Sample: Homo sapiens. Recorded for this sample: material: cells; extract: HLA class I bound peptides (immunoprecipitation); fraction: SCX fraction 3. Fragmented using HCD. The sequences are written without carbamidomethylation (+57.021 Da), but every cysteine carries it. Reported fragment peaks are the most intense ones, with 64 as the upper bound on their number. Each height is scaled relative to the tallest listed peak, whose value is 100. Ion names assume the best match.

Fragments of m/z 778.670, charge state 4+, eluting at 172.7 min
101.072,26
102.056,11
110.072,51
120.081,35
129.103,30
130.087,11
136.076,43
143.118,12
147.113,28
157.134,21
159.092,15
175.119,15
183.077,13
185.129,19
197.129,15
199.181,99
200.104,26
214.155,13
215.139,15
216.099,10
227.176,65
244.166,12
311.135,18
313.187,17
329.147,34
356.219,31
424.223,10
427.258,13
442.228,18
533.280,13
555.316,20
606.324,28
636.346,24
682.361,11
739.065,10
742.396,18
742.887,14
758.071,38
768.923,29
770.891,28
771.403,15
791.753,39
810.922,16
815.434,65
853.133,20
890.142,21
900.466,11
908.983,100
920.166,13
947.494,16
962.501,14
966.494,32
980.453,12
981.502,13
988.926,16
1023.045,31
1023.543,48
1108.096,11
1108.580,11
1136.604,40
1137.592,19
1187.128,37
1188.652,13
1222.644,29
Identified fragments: y13^2+ = 742.396; y14^2+ +H = 810.922; y16^2+ +PV = 908.983; y16^3+ = 606.324; y17^2+ +D = 966.494; y18^2+ +I = 1023.045; y18^3+ = 682.361; y20^2+ +GI = 1108.096; y20^3+ = 739.065; y21^2+ +G = 1136.604; y21^3+ = 758.071; y22^2+ +T = 1187.128; y22^3+ = 791.753; y23^2+ +A = 1222.644; y23^3+ = 815.434; y24^3+ +I = 853.133; y27^3+ +EAQ = 962.501; b2 +LL = 227.176; b3 +E = 356.219; b4 +A = 427.258; b5 +Q = 555.316; y16-17^2+ = 900.466; a2 = 199.181; int. IA-28 = 157.134; int. IA = 185.129; int. PV = 197.129; int. AQ = 200.104; int. TGG = 216.099; int. EAQ-18 = 311.135; int. AQI = 313.187; int. EAQ = 329.147; int. LEAQ = 442.228; imm(Q) = 101.072; imm(E) = 102.056; imm(H) = 110.072; imm(Y) = 136.076; y18^2+ isotope = 1023.543
Candidate: LLEAQIATGGIIDPVHSHRVPVDVAYQRG
Estimated confidence: 90%
Formula: C138H223N41O41
Calculated mass: 3110.6625 Da
Matched intensity: 71%
Precursor neutral mass: 3110.651 Da
Residues the ladder does not order: G10-I11, P14-V15, S17-G29